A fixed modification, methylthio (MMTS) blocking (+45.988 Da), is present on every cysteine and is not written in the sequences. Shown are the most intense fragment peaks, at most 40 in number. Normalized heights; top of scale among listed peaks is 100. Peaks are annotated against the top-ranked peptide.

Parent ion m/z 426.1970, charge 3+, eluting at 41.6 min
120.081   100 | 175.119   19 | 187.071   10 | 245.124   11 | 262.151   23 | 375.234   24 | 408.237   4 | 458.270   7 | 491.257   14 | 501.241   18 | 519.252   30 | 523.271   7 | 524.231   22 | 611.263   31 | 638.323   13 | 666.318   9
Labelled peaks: 175.119 (y1), 262.151 (y2), 375.234 (y3), 524.231 (y4), 611.263 (y5), 519.252 (b5), 666.318 (b6), 245.124 (y2-NH3), 501.241 (b5-H2O), 491.257 (a5), 638.323 (a6), 120.081 (Imm-F)
Sequences that fit:
1. RSTSSFSCLSR - 0.99
Bonds covered: 6 of 10
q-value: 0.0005
From protein: Keratin, type II cytoskeletal 2 epidermal (KRT2, P35908)
Position in protein: 35-45
Organism: Homo sapiens

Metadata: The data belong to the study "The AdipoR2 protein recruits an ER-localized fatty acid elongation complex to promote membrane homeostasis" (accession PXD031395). Organisms in this study: Caenorhabditis elegans and Homo sapiens. Anti-HA co-immunoprecipitation proteomics to find interaction partners of the membrane fluidity regulators AdipoR2 (HA-tagged, stably expressed in HEK293 cells, with or without palmitic acid) and its C. elegans homolog PAQR-2 (endogenously HA-tagged). Tagged samples were compared with untagged controls in two independent rounds per organism. Sample details: material: whole worms; genotype: HA::PAQR-2 (endogenous tag); extract: anti-HA immunoprecipitate; method: Q Exactive HF, HCD. Proteins were cut into peptides with trypsin. Ion dissociation was performed by HCD.